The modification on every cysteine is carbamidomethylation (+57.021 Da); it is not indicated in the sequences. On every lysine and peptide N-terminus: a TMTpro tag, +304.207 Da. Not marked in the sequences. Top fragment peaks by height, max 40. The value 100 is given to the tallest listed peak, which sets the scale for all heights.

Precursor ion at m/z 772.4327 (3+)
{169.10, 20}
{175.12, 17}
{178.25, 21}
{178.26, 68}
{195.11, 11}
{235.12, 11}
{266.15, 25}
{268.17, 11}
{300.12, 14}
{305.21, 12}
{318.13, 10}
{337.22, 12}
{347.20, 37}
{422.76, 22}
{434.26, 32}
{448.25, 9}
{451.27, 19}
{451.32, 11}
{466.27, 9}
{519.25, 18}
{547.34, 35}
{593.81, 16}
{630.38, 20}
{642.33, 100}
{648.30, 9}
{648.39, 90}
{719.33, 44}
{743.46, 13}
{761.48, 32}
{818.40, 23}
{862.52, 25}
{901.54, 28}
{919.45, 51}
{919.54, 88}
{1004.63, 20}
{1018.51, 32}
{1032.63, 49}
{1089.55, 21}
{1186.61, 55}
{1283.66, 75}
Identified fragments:
175.12: y1
347.20: y3
519.25: y5
648.30: y6
719.33: y7
818.40: y8
919.45: y9
1018.51: y10
1089.55: y11
1186.61: y12
593.81: y12²⁺
1283.66: y13
642.33: y13²⁺
434.26: b1
547.34: b2
648.39: b3
761.48: b4
862.52: b5
919.54: b6
1032.63: b7
630.38: b3-H2O
743.46: b4-H2O
901.54: b6-H2O
1004.63: a7
169.10: internal PA
195.11: internal PP
266.15: internal PPA
268.17: internal GLP
466.27: internal PPAVT
305.21: tag ion
Top hit: ELTITGLPPAVTVAEGDTAR, 99%
Molecular formula: C95[13C]7H172N24[15N]2O34; Theoretical neutral mass: 2314.2705 Da; Error: +2.5 ppm; Explained intensity: 84%; Backbone bonds with an ion: 17 of 19; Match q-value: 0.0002; Observed mass: 2314.276 Da; Order taken from the database: G16-D17, T18-A19

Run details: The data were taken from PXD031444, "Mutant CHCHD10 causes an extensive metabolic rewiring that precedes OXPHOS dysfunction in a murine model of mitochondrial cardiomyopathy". Species sampled: Mus musculus. Heart tissue was minced, homogenized and lysed in 9 M urea, 50 mM Tris pH 8 with phosphatase and protease inhibitors. LC-MS/MS was run on an Orbitrap Fusion Lumos. Experimental condition: material: heart. Proteolysis was carried out with trypsin. Recorded with HCD fragmentation (instrument: Orbitrap Fusion Lumos).